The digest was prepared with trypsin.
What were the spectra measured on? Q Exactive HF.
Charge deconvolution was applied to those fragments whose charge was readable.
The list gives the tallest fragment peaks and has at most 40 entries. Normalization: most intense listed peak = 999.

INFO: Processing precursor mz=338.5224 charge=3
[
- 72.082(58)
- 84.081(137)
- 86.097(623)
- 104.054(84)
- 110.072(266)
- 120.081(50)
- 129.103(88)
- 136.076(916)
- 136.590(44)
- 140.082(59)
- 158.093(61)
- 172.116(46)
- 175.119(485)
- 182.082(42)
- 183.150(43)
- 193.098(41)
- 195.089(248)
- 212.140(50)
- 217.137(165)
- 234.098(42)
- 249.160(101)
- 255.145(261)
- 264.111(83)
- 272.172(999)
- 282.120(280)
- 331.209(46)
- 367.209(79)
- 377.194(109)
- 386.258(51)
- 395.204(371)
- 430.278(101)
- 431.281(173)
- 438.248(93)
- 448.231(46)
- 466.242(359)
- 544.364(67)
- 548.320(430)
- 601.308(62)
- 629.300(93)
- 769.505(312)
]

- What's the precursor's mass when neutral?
  1012.545 Da; that is (m/z − 1.00728) times 3.

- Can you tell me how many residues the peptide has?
  Residues: 9.

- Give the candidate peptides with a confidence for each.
    HGSLAYLPR (99%)

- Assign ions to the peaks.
  immonium L/I 86.097, immonium H 110.072, immonium Y 136.076, y2++ 136.590, y1-NH3 158.093, y1 175.119, b2 195.089, y2-NH3 255.145, b3-H2O 264.111, y2 272.172, b3 282.120, a4 367.209, b4-H2O 377.194, b4 395.204, a5 438.248, b5-H2O 448.231, b5 466.242, y4 548.320, a6 601.308, b6 629.300

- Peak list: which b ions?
  b2, b3, b4, b5 and b6.

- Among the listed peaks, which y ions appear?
  y1, y2 and y4.